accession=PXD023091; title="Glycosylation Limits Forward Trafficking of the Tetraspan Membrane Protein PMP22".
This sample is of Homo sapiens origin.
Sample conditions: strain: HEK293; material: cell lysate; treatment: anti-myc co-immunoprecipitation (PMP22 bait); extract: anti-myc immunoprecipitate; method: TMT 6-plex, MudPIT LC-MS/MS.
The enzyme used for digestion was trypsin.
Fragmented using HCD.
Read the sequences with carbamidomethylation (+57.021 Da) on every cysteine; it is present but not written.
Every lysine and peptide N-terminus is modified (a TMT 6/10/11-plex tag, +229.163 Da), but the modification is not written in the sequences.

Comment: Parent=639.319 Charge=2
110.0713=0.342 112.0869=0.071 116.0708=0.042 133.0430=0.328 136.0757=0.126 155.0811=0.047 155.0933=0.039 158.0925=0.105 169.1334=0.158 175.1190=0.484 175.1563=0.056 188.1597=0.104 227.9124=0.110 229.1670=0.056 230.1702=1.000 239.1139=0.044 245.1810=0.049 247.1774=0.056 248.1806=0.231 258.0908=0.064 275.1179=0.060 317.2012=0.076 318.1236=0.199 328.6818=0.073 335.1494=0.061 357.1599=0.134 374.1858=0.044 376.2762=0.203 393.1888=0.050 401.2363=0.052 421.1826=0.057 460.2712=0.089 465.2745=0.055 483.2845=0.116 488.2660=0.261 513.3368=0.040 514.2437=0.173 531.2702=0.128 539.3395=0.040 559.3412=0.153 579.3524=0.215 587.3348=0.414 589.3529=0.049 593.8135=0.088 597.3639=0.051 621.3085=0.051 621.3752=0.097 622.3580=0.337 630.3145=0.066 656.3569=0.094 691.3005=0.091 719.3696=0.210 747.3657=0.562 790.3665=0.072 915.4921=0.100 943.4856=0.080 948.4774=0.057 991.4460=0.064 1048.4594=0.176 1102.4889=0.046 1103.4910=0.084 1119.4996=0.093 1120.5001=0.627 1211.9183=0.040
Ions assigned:
- whole tag, 230.1702
- b6, 747.3657
- y1, 175.1190
- b5, 587.3348
- C(cam) immonium, 133.0430
- b4, 488.2660
- a6, 719.3696
- y2-NH3, 318.1236
- y4-NH3, 514.2437
- a5, 559.3412
- internal VCP, 357.1599
- y4, 531.2702
- y1-NH3, 158.0925
- a8, 915.4921
- y5, 691.3005
- a4, 460.2712
- b8, 943.4856
- y6, 790.3665
- R-NH3 immonium, 112.0869
- p-H2O²⁺, 630.3145
- y9, 991.4460
- y2, 335.1494
- b3, 401.2363
Top candidate: GGGSVCPVCR, 99%
Explained intensity: 52%
Backbone bonds with an ion: 7 of 9
Protein: E3 ubiquitin-protein ligase TRIM21 (TRIM21, P19474)
Taxon: Homo sapiens
Precursor neutral mass: 1276.623 Da
Residues the ladder does not order: P7-V8